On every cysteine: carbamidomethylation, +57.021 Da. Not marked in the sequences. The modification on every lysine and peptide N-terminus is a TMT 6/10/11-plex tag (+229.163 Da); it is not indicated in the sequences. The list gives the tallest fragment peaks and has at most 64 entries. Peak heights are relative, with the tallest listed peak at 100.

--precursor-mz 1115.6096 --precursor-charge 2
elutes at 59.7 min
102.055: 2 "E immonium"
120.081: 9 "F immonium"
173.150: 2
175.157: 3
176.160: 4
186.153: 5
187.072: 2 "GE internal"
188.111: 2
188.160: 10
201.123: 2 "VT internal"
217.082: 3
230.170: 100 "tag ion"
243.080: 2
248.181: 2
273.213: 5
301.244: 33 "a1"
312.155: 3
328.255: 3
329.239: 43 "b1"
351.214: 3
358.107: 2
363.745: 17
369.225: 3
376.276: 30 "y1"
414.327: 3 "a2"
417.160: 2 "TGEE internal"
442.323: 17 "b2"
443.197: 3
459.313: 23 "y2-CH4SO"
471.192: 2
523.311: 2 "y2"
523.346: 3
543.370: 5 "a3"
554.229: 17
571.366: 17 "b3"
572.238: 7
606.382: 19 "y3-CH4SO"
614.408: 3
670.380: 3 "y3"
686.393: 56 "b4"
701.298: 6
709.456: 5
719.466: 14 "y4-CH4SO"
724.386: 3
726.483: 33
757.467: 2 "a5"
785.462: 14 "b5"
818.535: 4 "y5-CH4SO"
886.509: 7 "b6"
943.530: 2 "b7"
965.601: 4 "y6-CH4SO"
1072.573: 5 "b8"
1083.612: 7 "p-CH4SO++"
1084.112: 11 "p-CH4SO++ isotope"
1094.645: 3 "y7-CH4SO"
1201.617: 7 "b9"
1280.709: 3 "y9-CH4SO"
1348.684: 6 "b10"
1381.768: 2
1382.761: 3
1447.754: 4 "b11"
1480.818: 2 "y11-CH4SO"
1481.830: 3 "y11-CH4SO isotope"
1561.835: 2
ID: VLEDVTGEEFVLFM[Oxidation]K
Estimated confidence: 0.99
Modifications: oxidation on M14 | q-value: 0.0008 | Measured neutral mass: 2229.205 Da

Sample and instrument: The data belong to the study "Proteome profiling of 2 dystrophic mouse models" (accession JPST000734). Sample source (organism): Mus musculus. The sample: strain: C57BL/6 background; material: tibialis anterior muscle; health: mixed: healthy and Duchenne muscular dystrophy models; multiplexed genotypes: wild type, mdx, mdx52 (3 mice each); fraction: IEF fraction 18. enzyme=trypsin. Note that the data were acquired on Q Exactive with HCD fragmentation.